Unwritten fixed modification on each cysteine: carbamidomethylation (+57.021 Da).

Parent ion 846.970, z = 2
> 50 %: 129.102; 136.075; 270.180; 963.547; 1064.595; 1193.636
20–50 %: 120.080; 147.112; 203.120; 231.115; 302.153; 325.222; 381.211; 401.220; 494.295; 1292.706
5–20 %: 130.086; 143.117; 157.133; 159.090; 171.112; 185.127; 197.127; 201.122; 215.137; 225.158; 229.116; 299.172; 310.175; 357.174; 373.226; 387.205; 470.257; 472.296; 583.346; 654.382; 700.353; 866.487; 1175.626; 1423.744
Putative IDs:
1. VGIMVETPSTAIIAYK - near certain
Mods: none
Chemical formula: C77H129N17O23S
Matched intensity: 82%
Bond coverage: 10 of 15
Measured neutral mass: 1691.925 Da
Order not shown by the fragments: V1-I3, S9-I12
Fragment assignments: 129.102 a2, 130.086 y1-NH3, 136.075 immonium Y, 143.117 internal GI-CO, 147.112 y1, 157.133 internal AI-CO, 171.112 internal GI, 185.127 internal AI, 201.122 internal VE-CO, 203.120 internal MV-CO, 229.116 internal VE, 231.115 internal MV, 270.180 b3, 302.153 internal GIM, 310.175 y2, 357.174 internal PSTA, 373.226 a4, 381.211 y3, 401.220 b4, 470.257 internal PSTAI, 494.295 y4, 583.346 internal PSTAII, 866.487 y8, 963.547 y9, 1064.595 y10, 1175.626 y11-H2O, 1193.636 y11, 1292.706 y12, 1423.744 y13

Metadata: Proteins were subjected to digestion with trypsin. Data were collected with HCD fragmentation on Q Exactive Plus.